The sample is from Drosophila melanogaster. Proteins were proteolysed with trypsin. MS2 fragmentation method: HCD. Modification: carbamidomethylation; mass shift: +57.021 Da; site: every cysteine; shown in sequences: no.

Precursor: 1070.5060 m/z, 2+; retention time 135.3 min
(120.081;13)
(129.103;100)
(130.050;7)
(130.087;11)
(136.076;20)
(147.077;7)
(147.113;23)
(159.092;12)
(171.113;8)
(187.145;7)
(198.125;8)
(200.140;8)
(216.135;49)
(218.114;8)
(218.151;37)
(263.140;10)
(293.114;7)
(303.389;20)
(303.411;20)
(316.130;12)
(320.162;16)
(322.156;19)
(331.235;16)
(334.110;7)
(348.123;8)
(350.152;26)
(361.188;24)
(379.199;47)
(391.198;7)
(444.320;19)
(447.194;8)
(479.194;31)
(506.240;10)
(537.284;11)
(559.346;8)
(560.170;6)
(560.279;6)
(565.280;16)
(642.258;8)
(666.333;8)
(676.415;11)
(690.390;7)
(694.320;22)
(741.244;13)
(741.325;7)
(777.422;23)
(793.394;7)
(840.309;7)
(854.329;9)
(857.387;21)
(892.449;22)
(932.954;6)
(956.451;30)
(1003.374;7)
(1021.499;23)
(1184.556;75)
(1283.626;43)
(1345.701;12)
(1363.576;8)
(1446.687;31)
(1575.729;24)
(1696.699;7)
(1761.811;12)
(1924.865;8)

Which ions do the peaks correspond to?
m/z 147.113: y1
m/z 218.151: y2
m/z 331.235: y3
m/z 444.320: y4
m/z 559.346: y5
m/z 690.390: y6
m/z 777.422: y7
m/z 892.449: y8
m/z 1021.499: y9
m/z 1184.556: y10
m/z 1283.626: y11
m/z 1446.687: y12
m/z 1575.729: y13
m/z 1761.811: y14
m/z 1924.865: y15
m/z 216.135: b2
m/z 379.199: b3
m/z 565.280: b4
m/z 694.320: b5
m/z 857.387: b6
m/z 956.451: b7
m/z 1696.699: b13
m/z 129.103: y1-H2O
m/z 130.087: y1-NH3
m/z 200.140: y2-H2O
m/z 198.125: b2-H2O
m/z 361.188: b3-H2O
m/z 537.284: a4
m/z 263.140: int YV
m/z 293.114: int EY
m/z 316.130: int WE
m/z 322.156: int YW-CO
m/z 334.110: int DSM
m/z 350.152: int YW
m/z 447.194: int SMDL
m/z 479.194: int YWE
m/z 642.258: int YWEY
m/z 136.076: immonium Y
m/z 159.092: immonium W

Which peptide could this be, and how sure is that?
SKYWEYVYEDSMDLIAK
Probability correct: 0.99

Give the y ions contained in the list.
y1, y2, y3, y4, y5, y6, y7, y8, y9, y10, y11, y12, y13, y14 and y15.